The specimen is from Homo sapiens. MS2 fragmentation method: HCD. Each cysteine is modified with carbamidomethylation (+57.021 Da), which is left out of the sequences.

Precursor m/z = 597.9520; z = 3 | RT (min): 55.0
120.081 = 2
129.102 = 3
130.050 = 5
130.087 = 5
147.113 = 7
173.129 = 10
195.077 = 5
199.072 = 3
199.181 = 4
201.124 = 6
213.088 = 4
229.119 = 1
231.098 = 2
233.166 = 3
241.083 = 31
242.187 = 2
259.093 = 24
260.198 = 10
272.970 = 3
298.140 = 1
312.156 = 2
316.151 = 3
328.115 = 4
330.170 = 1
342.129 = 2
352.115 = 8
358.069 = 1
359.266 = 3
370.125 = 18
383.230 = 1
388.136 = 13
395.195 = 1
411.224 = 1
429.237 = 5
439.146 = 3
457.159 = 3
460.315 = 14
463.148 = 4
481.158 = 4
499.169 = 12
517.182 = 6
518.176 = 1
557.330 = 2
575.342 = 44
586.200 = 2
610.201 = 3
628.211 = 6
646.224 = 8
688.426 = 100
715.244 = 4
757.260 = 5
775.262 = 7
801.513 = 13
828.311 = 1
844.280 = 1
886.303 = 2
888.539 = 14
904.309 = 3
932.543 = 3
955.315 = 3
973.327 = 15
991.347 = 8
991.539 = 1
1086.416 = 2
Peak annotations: y1 +K = 147.11; y2 +L = 260.20; y3 +V = 359.27; y4 +T = 460.32; y5 +D = 575.34; y6 +L = 688.43; y7 +I = 801.51; y8 +S = 888.54; b2 +EE = 259.09; b3 +E = 388.14; b4 +E = 517.18; b5 +E = 646.22; b6 +E = 775.26; b7 +E = 904.31; b8 +S = 991.35; y1-H2O = 129.10; y1-NH3 = 130.09; y2-H2O = 242.19; y5-H2O = 557.33; b2-H2O = 241.08; b3-H2O = 370.13; b4-H2O = 499.17; b5-H2O = 628.21; b6-H2O = 757.26; b7-H2O = 886.30; b8-H2O = 973.33; b9-H2O = 1086.42; a2 = 231.10; int SI-CO = 173.13; int SI = 201.12; int LD = 229.12; int DTV-H2O = 298.14; int ESI-H2O = 312.16; int DTV = 316.15; int ESI = 330.17; int SILD = 429.24
Proposed peptide: EEEEEEESILDTVLK
Estimated confidence: 99%
Competing matches: none in contention
Modifications: none
Chemical formula: C75H122N16O34
Calculated mass: 1790.8309 Da
Matched intensity: 84%
Source protein: Complexin-2 (CPLX2, Q6PUV4)
Organism: Homo sapiens
Order not fixed by the main ion series: none